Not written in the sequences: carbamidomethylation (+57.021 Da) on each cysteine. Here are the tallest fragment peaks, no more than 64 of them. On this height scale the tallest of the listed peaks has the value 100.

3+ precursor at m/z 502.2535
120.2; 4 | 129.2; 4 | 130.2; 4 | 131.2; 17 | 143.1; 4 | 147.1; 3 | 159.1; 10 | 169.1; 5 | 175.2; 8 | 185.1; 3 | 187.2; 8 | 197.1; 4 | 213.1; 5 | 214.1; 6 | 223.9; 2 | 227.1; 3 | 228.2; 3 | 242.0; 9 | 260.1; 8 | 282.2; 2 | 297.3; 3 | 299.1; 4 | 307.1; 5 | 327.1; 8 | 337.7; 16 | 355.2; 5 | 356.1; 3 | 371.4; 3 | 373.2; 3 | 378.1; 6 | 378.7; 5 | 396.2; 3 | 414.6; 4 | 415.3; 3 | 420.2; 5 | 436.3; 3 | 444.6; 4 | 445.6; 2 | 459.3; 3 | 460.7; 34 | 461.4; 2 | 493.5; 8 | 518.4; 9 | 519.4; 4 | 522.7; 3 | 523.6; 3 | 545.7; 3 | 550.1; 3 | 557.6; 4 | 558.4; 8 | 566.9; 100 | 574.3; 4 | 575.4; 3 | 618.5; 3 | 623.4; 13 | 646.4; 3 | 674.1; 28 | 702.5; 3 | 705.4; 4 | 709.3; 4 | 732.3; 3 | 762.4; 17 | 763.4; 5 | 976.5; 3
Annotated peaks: y9^2 = 566.9 | y7^2 = 460.7 | y11^2 = 674.1 | a2 = 131.2 | y5^2 = 337.7 | y10^2 = 623.4 | b2 = 159.1 | b3-18 = 242.0 | y8^2 = 518.4 | y1 = 175.2 | b3 = 260.1 | b4-18 = 355.2 | y12^2 = 709.3 | b4 = 373.2
Match: SATLPDMDTLRER
Confidence: confident
Mods: none
Chemical formula: C61H105N19O23S
Mass error: +2.3 ppm
Bond coverage: 8 of 12
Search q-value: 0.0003
Organism: Methylorubrum extorquens
Precursor neutral mass: 1503.739 Da

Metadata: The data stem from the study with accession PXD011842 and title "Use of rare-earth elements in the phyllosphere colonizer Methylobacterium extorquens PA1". The sample under study is from Methylorubrum extorquens PA1. Conditions of this sample: strain: PA1; material: bacterial cells. The protease here was trypsin. Data were collected with HCD fragmentation on Orbitrap Fusion. Fragments were measured at unit resolution, so match them within 0.5 m/z.